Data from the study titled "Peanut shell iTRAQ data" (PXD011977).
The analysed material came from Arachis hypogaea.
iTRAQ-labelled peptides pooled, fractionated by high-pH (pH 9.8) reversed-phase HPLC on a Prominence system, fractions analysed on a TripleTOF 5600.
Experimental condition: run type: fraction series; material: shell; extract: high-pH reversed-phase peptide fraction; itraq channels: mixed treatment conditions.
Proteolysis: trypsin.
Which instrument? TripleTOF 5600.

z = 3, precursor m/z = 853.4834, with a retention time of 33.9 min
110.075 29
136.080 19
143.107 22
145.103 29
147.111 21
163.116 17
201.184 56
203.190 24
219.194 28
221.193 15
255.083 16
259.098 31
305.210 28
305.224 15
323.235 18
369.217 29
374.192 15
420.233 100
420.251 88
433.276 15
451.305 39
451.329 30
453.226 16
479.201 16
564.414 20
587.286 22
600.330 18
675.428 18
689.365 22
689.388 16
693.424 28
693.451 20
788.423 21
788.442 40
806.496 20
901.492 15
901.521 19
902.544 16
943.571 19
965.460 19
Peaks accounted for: {"cleaved tag": 305.210, "b1+": 420.233, "b3-H2O+": 600.330, "y3-H2O+": 675.428, "b4+": 689.388, "y3+": 693.451, "b5+": 788.442, "b6+": 901.521, "y5+": 943.571}
Sequences that fit:
#1 (itraq8)-DPTAVIPFQVDQHLEIK(itraq8) 90%
Modified residues: an iTRAQ 8-plex tag on the N-terminus and an iTRAQ 8-plex tag on K17
Molecular formula: C103[13C]14H188N28[15N]2O33
Theoretical neutral mass: 2557.4365 Da
Intensity explained: 26%
Bond coverage: 6 of 16
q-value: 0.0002
Observed mass: 2557.428 Da